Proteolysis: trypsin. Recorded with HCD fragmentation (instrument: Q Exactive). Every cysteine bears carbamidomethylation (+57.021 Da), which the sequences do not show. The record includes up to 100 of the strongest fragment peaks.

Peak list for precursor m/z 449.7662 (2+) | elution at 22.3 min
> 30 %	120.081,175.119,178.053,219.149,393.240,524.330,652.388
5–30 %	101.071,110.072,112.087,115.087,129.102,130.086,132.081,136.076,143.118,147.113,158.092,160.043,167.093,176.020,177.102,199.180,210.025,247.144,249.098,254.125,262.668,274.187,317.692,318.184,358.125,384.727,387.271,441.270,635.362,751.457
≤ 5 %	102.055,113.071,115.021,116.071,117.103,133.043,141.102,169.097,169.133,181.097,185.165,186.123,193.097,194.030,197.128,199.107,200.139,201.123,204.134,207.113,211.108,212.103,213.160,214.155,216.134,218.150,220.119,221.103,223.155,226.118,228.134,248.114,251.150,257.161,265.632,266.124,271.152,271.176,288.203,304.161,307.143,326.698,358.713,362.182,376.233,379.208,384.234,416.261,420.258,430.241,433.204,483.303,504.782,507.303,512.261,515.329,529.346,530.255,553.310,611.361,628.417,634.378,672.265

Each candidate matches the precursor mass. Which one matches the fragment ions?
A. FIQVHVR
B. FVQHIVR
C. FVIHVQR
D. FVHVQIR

The peptide is FVQHIVR (B). Matched b and y fragment ions: 4 for A, 11 for B, 6 for C and 9 for D.

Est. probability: 99%
Labelled peaks: 175.119 is y1, 274.187 is y2, 387.271 is y3, 524.330 is y4, 262.668 is y4^2, 652.388 is y5, 326.698 is y5^2, 751.457 is y6, 376.233 is y6^2, 247.144 is b2, 512.261 is b4, 158.092 is y1-17, 257.161 is y2-17, 507.303 is y4-17, 635.362 is y5-17, 318.184 is y5-17^2, 219.149 is a2, 185.165 is int(IV-28), 200.139 is int(VQ-28), 213.160 is int(IV), 223.155 is int(HI-28), 228.134 is int(VQ), 251.150 is int(HI), 266.124 is int(QH), 379.208 is int(QHI), 101.071 is imm. Q, 110.072 is imm. H, 112.087 is imm. R-17, 120.081 is imm. F